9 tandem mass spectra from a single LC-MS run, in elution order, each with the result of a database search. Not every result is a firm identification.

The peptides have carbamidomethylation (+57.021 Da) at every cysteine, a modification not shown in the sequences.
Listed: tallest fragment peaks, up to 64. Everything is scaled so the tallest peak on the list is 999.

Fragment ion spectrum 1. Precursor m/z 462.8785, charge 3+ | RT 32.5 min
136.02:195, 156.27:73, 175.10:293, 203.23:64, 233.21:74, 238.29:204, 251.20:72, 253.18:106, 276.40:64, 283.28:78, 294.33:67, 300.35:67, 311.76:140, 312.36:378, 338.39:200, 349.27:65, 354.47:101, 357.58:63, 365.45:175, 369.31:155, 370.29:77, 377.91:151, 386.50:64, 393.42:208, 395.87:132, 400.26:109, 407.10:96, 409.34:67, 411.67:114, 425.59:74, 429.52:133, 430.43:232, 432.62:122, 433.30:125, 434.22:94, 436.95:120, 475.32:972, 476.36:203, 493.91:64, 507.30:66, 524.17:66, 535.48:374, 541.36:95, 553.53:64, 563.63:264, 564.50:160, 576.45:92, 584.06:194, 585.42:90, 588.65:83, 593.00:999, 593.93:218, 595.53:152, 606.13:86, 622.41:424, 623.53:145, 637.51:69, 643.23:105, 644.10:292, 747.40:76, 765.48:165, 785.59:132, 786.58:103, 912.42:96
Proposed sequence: none found
Neutral mass: 1385.614 Da

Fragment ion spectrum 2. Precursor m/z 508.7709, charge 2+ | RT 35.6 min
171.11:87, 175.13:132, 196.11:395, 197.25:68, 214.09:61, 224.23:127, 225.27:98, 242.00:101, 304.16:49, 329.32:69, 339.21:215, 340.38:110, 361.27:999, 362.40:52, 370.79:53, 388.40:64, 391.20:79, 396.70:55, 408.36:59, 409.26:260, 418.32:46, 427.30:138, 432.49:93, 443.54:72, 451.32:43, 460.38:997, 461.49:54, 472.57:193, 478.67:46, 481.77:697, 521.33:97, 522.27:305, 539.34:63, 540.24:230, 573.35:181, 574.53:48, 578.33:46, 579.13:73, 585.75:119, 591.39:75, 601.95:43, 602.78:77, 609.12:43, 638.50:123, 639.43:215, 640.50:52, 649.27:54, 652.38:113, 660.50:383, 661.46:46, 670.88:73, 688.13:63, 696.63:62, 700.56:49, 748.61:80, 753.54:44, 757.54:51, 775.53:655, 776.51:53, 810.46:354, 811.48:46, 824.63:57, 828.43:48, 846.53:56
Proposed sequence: QLDSIVGER (confident)
Intensity explained: 53%; Bonds covered: 7 of 8; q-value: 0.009; Neutral mass: 1015.527 Da
Interpreted peaks: 175.13 -> y1 | 224.23 -> b2-H2O | 242.00 -> b2 | 304.16 -> y2 | 329.32 -> a3 | 339.21 -> b3-H2O | 361.27 -> y3 | 362.40 -> y3 iso1 | 427.30 -> b4-NH3 | 460.38 -> y4 | 461.49 -> y4 iso1 | 539.34 -> b5-H2O | 540.24 -> b5-NH3 | 573.35 -> y5 | 574.53 -> y5 iso1 | 638.50 -> b6-H2O | 639.43 -> b6-NH3 | 640.50 -> b6-NH3 iso1 | 660.50 -> y6 | 661.46 -> y6 iso1 | 757.54 -> y7-H2O | 775.53 -> y7 | 776.51 -> y7 iso1 | 824.63 -> b8-H2O

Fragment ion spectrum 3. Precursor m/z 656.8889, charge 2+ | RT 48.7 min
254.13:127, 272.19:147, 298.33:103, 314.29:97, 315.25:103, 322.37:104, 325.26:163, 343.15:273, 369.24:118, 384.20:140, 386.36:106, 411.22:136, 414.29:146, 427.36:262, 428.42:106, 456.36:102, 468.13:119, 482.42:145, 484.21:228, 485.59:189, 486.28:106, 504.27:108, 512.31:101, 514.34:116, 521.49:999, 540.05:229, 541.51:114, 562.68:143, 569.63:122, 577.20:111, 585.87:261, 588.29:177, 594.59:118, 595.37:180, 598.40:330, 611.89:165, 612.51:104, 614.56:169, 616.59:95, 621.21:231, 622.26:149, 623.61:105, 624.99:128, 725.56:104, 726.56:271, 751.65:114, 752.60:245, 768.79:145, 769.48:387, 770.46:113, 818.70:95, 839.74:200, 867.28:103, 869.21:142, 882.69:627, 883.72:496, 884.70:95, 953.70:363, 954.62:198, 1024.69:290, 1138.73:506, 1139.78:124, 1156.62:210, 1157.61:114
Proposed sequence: no reliable match
Neutral mass: 1311.763 Da

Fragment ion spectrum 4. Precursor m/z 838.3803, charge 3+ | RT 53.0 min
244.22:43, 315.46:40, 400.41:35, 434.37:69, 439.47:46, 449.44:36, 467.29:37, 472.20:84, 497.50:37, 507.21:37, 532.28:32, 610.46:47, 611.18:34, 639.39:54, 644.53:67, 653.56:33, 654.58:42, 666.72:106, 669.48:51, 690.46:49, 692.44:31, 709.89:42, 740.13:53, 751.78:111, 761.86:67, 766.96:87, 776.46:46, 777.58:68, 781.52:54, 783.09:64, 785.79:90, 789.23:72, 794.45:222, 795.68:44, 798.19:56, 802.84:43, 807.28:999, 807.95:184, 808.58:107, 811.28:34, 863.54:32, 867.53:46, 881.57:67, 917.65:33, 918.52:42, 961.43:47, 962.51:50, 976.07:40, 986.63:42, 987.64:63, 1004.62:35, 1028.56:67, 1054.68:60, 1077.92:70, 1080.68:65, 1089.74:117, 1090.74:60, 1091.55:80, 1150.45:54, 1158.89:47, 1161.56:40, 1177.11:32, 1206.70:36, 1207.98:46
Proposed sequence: not identified
Neutral mass: 2512.119 Da

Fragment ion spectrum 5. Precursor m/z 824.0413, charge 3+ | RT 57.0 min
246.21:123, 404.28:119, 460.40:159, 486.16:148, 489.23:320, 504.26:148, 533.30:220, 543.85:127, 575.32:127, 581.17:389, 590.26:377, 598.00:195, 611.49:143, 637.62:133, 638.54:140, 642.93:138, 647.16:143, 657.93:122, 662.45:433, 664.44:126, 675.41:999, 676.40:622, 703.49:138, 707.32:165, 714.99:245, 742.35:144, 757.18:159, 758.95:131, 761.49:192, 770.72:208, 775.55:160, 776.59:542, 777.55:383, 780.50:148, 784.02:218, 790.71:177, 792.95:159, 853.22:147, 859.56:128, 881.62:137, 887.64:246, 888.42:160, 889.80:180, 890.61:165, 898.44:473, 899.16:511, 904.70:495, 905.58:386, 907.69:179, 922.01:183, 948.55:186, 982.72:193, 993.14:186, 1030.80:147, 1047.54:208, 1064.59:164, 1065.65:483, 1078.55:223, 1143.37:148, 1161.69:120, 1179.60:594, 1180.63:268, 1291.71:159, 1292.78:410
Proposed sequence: unidentified
Neutral mass: 2469.102 Da

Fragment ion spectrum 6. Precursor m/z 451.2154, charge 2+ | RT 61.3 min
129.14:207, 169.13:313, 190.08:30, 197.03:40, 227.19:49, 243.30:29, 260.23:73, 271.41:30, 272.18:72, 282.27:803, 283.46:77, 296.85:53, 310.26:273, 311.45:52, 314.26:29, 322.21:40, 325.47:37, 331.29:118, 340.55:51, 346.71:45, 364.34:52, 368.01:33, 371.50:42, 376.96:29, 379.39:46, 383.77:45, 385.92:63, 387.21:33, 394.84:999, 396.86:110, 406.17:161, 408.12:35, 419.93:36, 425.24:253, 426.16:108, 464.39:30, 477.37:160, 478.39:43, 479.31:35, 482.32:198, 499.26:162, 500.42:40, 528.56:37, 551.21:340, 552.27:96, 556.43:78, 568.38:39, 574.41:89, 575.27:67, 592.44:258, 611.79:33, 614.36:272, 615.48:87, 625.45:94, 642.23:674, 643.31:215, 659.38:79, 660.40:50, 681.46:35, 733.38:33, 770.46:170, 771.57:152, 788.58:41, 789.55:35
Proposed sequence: no peptide assigned
Neutral mass: 900.416 Da

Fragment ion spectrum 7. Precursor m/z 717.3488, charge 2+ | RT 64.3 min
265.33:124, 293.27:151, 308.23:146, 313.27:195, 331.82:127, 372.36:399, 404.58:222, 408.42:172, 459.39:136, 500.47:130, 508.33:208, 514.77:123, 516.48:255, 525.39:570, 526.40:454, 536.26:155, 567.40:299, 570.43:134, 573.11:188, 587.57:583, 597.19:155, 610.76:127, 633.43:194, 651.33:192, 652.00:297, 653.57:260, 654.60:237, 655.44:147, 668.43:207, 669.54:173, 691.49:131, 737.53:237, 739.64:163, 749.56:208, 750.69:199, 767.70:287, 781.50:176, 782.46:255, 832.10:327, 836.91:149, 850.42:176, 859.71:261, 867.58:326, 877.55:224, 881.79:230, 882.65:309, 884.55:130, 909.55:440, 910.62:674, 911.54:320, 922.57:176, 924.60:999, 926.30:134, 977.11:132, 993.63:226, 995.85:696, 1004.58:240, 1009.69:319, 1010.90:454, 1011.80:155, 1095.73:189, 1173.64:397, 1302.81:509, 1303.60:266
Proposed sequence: not identified
Neutral mass: 1432.683 Da

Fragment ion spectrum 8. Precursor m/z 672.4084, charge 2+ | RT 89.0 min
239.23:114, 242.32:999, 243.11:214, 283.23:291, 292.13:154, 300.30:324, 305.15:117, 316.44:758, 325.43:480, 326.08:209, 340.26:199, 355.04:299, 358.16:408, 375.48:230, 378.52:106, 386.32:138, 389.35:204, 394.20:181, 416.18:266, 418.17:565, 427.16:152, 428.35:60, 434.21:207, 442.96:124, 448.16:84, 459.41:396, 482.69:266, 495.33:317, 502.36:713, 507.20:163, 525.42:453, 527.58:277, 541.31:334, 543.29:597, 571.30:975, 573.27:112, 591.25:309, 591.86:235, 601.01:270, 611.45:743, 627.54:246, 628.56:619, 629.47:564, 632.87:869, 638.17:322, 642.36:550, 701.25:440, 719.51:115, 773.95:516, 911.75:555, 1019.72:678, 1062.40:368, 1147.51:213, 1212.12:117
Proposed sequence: unassigned
Neutral mass: 1342.802 Da

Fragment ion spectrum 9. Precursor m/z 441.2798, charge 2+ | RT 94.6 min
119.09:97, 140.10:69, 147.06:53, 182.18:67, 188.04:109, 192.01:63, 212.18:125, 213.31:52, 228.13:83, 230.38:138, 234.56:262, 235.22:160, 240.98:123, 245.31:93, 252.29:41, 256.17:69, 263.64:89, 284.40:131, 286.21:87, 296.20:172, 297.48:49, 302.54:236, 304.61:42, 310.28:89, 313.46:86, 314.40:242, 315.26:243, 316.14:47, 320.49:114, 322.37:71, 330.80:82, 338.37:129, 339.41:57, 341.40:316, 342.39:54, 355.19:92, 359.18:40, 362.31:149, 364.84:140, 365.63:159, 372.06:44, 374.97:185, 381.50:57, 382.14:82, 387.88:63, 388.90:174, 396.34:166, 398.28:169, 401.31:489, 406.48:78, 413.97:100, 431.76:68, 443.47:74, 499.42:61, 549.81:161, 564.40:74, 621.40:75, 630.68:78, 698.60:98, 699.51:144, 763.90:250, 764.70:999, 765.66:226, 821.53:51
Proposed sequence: unidentified
Neutral mass: 880.545 Da

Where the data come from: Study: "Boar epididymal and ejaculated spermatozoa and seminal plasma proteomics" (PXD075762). Sample organism: Sus scrofa domesticus. Sample conditions: strain: Pietrain; material: epididymal spermatozoa; health: mature fertile; fraction: gel band 18; extract: SDS extraction, SDS-PAGE in-gel tryptic digest. The digest was prepared with trypsin. Peptides were fragmented with CID and the spectra were recorded on LTQ Orbitrap Velos. Fragments were measured at unit resolution, so match them within 0.5 m/z.